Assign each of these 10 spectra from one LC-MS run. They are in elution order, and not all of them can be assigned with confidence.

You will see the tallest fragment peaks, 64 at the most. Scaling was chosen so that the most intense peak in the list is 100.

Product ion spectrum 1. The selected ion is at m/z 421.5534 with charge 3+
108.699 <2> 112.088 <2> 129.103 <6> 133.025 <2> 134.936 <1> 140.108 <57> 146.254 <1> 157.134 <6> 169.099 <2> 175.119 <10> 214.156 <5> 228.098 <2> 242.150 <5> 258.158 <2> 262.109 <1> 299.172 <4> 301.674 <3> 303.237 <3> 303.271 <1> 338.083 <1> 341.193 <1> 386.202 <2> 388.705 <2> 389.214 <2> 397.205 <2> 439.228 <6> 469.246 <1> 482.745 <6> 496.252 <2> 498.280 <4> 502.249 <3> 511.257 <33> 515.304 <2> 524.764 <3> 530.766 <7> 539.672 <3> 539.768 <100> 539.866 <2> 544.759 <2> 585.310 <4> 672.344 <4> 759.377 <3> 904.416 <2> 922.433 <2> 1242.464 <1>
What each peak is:
175.119 → y1
515.304 → y4
258.158 → y4²⁺
301.674 → y5²⁺
388.705 → y7²⁺
439.228 → y8²⁺
482.745 → y9²⁺
511.257 → y10²⁺
539.768 → y11²⁺
242.150 → b2
299.172 → b3
386.202 → b4
498.280 → y4-NH3
585.310 → y5-NH3
672.344 → y6-NH3
759.377 → y7-NH3
502.249 → y10-H2O²⁺
530.766 → y11-H2O²⁺
469.246 → b5-H2O
157.134 → a1
214.156 → a2
341.193 → int. PSR
112.088 → R-NH3 immonium
Top candidate: K[Propionyl]GGSTSSSPSRR (confidence 0.65); alternatively [Propionyl]-KGGSTSSSPSRR (confidence 0.25)
Localization is not certain.
Precursor neutral mass: 1261.638 Da

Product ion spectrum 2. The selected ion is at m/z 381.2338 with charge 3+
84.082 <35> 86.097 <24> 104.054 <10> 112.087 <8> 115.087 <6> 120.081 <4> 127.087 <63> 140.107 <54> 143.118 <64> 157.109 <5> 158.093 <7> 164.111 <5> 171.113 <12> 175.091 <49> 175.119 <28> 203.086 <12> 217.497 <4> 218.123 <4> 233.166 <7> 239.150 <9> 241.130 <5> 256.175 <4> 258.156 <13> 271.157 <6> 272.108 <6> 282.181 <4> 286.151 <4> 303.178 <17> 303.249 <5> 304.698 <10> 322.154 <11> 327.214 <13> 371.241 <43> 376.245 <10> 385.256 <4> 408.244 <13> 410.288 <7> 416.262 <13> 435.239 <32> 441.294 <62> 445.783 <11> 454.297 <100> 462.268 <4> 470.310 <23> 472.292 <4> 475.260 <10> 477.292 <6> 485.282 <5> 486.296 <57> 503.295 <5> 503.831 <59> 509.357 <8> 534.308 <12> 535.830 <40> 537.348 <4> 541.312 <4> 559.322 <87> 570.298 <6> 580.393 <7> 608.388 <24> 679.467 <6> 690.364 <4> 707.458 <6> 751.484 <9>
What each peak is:
175.119 → y1
322.154 → y2
435.239 → y3
218.123 → y3²⁺
534.308 → y4
408.244 → y6²⁺
486.296 → y7²⁺
535.830 → y8²⁺
171.113 → b2
327.214 → b3
164.111 → b3²⁺
608.388 → b5
304.698 → b5²⁺
707.458 → b6
157.109 → y1-H2O
158.093 → y1-NH3
258.156 → y2-CH4SO
371.241 → y3-CH4SO
470.310 → y4-CH4SO
751.484 → y6-CH4SO
376.245 → y6-CH4SO²⁺
454.297 → y7-CH4SO²⁺
503.831 → y8-CH4SO²⁺
143.118 → a2
580.393 → a5
679.467 → a6
537.348 → int. VRPK[Propionyl]
86.097 → L/I immonium
104.054 → M immonium
112.087 → R-NH3 immonium
Top candidate: AVRPK[Propionyl]VLM[Oxidation]R (confidence 0.90)
Modifications: propionylation on K5 and oxidation on M8
Theoretical neutral mass: 1140.6801 Da
Precursor error: -0.5 ppm
Precursor neutral mass: 1140.680 Da

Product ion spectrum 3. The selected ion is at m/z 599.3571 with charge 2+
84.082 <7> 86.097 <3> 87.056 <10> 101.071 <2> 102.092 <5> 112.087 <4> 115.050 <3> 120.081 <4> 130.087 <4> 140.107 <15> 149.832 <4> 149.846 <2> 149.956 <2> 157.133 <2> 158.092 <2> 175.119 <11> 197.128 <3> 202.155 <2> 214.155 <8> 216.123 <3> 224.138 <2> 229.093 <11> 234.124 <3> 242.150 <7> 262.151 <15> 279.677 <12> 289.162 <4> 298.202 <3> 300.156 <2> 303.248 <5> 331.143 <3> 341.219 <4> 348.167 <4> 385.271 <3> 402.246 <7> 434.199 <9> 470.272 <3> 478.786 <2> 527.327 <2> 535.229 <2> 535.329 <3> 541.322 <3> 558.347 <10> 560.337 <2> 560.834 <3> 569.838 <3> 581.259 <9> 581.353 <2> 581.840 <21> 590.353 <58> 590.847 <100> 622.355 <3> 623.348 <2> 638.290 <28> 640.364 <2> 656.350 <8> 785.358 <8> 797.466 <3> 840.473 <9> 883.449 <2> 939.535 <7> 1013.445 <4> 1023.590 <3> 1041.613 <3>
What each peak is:
175.119 → y1
289.162 → y3
402.246 → y4
558.347 → y5
279.677 → y5²⁺
478.786 → y8²⁺
535.329 → y9²⁺
242.150 → b2
341.219 → b3
640.364 → b5
1023.590 → b9
158.092 → y1-NH3
541.322 → y5-NH3
656.350 → y6-NH3
840.473 → y7-NH3
939.535 → y8-NH3
470.272 → y8-NH3²⁺
224.138 → b2-H2O
622.355 → b5-H2O
101.071 → a1
214.155 → a2
590.353 → parent-H2O²⁺
590.847 → parent-NH3²⁺
87.056 → int. GG-CO
115.050 → int. GG
300.156 → int. K[Propionyl]D
86.097 → L/I immonium
112.087 → R-NH3 immonium
Top candidate: QLVK[Propionyl]DRLGGR (confidence 0.90)
Modifications: propionylation on K4
Theoretical neutral mass: 1196.6990 Da
Precursor error: +0.6 ppm
Precursor neutral mass: 1196.700 Da

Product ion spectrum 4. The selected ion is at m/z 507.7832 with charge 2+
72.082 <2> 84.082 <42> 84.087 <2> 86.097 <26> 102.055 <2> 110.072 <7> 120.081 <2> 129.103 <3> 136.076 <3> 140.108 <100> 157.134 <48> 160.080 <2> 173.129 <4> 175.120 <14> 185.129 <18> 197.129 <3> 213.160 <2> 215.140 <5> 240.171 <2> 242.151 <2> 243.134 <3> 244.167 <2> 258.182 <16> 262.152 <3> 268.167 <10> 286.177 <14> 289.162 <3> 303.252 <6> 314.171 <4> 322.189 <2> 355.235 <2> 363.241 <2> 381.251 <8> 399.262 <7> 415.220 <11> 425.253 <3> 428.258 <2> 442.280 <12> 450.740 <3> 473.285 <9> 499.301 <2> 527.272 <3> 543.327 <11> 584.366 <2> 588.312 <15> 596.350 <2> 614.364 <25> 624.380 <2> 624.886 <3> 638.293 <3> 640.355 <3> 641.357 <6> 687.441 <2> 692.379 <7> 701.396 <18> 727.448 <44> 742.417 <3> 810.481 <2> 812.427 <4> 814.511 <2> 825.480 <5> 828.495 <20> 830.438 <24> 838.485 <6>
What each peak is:
175.120 → y1
289.162 → y2
473.285 → y3
588.312 → y4
701.396 → y5
830.438 → y6
185.129 → b2
314.171 → b3
812.427 → y6-H2O
157.134 → a2
286.177 → a3
86.097 → L/I immonium
102.055 → E immonium
Top candidate: ALELDK[Propionyl]NR (confidence 0.90)
Modifications: propionylation on K6
Theoretical neutral mass: 1013.5506 Da
Precursor error: +1.3 ppm
Precursor neutral mass: 1013.552 Da

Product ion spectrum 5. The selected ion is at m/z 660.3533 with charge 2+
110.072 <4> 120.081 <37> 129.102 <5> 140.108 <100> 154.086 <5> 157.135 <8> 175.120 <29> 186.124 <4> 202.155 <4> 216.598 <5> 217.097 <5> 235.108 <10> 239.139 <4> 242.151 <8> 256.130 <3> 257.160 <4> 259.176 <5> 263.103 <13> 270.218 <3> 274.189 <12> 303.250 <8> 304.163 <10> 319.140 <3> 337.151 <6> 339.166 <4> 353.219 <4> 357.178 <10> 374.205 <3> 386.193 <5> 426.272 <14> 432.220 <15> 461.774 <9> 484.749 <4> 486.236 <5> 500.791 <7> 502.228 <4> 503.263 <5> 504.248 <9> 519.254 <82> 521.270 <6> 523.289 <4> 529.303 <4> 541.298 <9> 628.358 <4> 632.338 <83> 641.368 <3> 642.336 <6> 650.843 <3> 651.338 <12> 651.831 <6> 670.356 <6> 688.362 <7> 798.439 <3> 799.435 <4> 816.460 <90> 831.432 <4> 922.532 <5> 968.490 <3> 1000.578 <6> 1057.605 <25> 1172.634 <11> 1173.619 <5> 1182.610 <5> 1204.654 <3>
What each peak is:
175.120 → y1
304.163 → y2
432.220 → y3
519.254 → y4
632.338 → y5
816.460 → y6
1000.578 → y7
500.791 → y7²⁺
1057.605 → y8
529.303 → y8²⁺
1172.634 → y9
263.103 → b2
504.248 → b4
688.362 → b5
502.228 → y4-NH3
798.439 → y6-H2O
799.435 → y6-NH3
486.236 → b4-H2O
670.356 → b5-H2O
235.108 → a2
651.338 → parent-H2O²⁺
651.831 → parent-NH3²⁺
242.151 → int. GK[Propionyl]
357.178 → int. DGK[Propionyl]
426.272 → int. GK[Propionyl]K[Propionyl]
541.298 → int. DGK[Propionyl]K[Propionyl]
120.081 → F immonium
Top candidate: FDGK[Propionyl]K[Propionyl]ISQER (confidence 0.90)
Modifications: propionylation on K4 and propionylation on K5
Theoretical neutral mass: 1318.6881 Da
Precursor error: +3.0 ppm
Precursor neutral mass: 1318.692 Da

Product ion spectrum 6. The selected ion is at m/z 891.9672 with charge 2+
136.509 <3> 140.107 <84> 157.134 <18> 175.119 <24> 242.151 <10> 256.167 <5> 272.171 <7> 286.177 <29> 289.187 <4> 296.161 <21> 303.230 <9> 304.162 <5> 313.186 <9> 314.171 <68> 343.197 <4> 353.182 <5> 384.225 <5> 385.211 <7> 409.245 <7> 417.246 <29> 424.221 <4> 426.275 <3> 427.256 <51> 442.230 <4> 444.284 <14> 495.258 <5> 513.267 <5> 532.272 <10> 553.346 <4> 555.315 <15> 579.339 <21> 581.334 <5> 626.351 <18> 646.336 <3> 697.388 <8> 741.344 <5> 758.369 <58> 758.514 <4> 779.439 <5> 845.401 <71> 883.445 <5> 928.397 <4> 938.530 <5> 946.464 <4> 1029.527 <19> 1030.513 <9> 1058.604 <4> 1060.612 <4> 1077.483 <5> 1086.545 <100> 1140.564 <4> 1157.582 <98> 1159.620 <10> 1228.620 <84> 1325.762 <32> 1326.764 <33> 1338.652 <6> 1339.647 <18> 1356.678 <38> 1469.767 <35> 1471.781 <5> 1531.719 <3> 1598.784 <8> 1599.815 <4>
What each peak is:
175.119 → y1
304.162 → y2
417.246 → y3
532.272 → y4
758.369 → y6
845.401 → y7
1029.527 → y8
1086.545 → y9
1157.582 → y10
1228.620 → y11
1356.678 → y12
1469.767 → y13
314.171 → b2
427.256 → b3
555.315 → b4
626.351 → b5
697.388 → b6
938.530 → b8
741.344 → y6-NH3
1140.564 → y10-NH3
1339.647 → y12-NH3
296.161 → b2-H2O
409.245 → b3-H2O
157.134 → a1
286.177 → a2
242.151 → int. LQ
313.186 → int. LQA
384.225 → int. LQAA
442.230 → int. ELQA
Top candidate: K[Propionyl]ELQAAGK[Propionyl]SPEDLER (confidence 0.90)
Modifications: propionylation on K1 and propionylation on K8
Theoretical neutral mass: 1781.9159 Da
Precursor error: +2.2 ppm
Precursor neutral mass: 1781.920 Da

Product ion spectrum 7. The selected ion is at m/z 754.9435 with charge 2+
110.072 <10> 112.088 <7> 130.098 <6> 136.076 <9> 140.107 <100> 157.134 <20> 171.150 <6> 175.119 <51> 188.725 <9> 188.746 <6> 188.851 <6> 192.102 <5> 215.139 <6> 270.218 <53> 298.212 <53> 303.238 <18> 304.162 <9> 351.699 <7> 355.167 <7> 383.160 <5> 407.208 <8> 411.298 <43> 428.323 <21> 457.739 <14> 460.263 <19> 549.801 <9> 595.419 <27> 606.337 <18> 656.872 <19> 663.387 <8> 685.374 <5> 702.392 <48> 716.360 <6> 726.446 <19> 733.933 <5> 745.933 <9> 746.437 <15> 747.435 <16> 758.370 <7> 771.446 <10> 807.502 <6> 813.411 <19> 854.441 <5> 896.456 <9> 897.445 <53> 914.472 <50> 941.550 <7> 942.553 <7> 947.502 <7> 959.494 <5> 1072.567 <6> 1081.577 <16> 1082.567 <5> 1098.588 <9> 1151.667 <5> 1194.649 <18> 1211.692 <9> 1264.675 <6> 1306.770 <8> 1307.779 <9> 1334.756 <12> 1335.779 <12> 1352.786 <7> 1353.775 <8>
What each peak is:
175.119 → y1
304.162 → y2
460.263 → y3
702.392 → y5
351.699 → y5²⁺
914.472 → y7
457.739 → y7²⁺
1098.588 → y8
549.801 → y8²⁺
606.337 → y9²⁺
298.212 → b2
411.298 → b3
595.419 → b4
807.502 → b6
896.456 → y7-H2O
897.445 → y7-NH3
1081.577 → y8-NH3
1194.649 → y9-NH3
157.134 → a1
270.218 → a2
745.933 → parent-H2O²⁺
746.437 → parent-NH3²⁺
112.088 → R-NH3 immonium
Top candidate: K[Propionyl]LLK[Propionyl]PDIERER (confidence 0.90)
Modifications: propionylation on K1 and propionylation on K4
Theoretical neutral mass: 1507.8722 Da
Precursor error: +0.1 ppm
Precursor neutral mass: 1507.872 Da

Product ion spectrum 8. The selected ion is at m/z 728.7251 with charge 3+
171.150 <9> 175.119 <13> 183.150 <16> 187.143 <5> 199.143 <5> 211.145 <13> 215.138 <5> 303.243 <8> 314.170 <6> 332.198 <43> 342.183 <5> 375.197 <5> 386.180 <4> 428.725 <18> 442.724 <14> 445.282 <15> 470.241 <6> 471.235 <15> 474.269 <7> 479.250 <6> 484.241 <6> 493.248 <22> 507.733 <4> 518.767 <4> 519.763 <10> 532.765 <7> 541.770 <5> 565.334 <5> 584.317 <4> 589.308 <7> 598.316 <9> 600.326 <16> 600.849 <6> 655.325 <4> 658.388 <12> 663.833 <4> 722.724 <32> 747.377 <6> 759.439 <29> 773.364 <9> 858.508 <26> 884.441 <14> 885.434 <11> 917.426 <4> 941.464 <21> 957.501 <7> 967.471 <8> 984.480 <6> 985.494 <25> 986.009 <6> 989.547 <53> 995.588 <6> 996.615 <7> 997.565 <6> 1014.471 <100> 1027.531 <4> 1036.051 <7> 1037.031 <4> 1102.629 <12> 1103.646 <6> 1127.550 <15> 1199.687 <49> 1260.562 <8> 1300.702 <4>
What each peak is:
175.119 → y1
375.197 → y3
474.269 → y4
658.388 → y5
759.439 → y6
858.508 → y7
989.547 → y8
1102.629 → y9
1199.687 → y10
1036.051 → y18²⁺
215.138 → b2
747.377 → b7
884.441 → b8
442.724 → b8²⁺
985.494 → b9
493.248 → b9²⁺
541.770 → b10²⁺
598.316 → b11²⁺
663.833 → b12²⁺
1027.531 → y18-NH3²⁺
967.471 → b9-H2O
484.241 → b9-H2O²⁺
532.765 → b10-H2O²⁺
589.308 → b11-H2O²⁺
655.325 → b12-NH3²⁺
187.143 → a2
722.724 → parent-H2O³⁺
183.150 → int. PI-CO
211.145 → int. PI
342.183 → int. PIM
386.180 → int. FHT
Top candidate: ITGGRDFHTPIMVTK[Propionyl]VAER (confidence 0.90)
Modifications: propionylation on K15
Theoretical neutral mass: 2183.1521 Da
Precursor error: +0.6 ppm
Precursor neutral mass: 2183.153 Da

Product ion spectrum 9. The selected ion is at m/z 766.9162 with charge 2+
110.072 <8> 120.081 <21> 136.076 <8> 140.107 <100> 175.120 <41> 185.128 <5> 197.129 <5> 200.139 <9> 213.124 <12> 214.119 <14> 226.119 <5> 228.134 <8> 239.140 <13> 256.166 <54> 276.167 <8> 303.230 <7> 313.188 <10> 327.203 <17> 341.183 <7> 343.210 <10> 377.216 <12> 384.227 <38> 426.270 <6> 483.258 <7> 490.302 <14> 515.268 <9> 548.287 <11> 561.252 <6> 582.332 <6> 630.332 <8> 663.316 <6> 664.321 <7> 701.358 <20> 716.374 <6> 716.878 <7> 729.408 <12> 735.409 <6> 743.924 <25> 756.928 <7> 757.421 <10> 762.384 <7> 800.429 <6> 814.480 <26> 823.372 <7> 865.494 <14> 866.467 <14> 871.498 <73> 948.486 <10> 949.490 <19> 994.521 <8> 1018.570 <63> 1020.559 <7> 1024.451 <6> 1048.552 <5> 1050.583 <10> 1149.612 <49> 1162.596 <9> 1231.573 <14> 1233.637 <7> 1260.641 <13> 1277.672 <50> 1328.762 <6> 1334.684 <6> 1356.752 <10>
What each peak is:
175.120 → y1
276.167 → y2
377.216 → y3
490.302 → y4
814.480 → y7
871.498 → y8
1018.570 → y9
1149.612 → y10
1277.672 → y11
256.166 → b2
384.227 → b3
515.268 → b4
1260.641 → y11-NH3
630.332 → y11-H2O²⁺
239.140 → b2-NH3
200.139 → int. QV-CO
226.119 → int. PQ
228.134 → int. QV
313.188 → int. K[Propionyl]Q
120.081 → F immonium
Top candidate: AK[Propionyl]QMFGPQVLTTR (confidence 0.90)
Modifications: propionylation on K2
Theoretical neutral mass: 1531.8181 Da
Precursor error: -0.2 ppm
Precursor neutral mass: 1531.818 Da

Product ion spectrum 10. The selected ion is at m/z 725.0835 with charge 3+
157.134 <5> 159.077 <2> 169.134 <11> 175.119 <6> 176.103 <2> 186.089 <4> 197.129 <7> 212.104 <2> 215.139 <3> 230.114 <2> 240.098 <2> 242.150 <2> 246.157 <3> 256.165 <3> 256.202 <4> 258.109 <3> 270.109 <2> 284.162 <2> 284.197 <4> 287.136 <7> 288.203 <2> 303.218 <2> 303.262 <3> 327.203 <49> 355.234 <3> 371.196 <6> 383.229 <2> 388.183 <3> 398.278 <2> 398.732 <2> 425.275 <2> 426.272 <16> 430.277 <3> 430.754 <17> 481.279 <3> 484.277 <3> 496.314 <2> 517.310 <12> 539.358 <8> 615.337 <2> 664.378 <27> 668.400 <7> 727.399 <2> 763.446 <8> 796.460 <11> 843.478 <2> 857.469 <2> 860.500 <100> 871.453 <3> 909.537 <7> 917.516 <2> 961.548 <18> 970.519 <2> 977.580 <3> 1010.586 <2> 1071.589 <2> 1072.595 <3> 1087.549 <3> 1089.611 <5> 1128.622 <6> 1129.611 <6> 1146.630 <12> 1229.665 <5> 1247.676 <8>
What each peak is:
175.119 → y1
288.203 → y2
481.279 → y9²⁺
426.272 → b4
668.400 → b6
796.460 → b7
157.134 → a2
398.278 → a4
Top candidate: ALLQELQRWAGPLPATHLR picked at isotope +3 (confidence 0.55); alternatively LGALALPRGDRPGRAPPAASAR picked at isotope +3 (confidence 0.15)
Another sequence also explains some of the peaks.
Precursor neutral mass: 2172.229 Da (M+3 peak)

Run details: This one is from Homo sapiens. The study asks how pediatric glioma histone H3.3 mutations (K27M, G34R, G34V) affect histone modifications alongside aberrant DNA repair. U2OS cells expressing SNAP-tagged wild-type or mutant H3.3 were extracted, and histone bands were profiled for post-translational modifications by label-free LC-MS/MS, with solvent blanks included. Experimental condition: strain: U2OS; material: cells (histone gel bands from total extract). Digestion enzyme: trypsin. How were the spectra acquired? On Q Exactive HF, using HCD.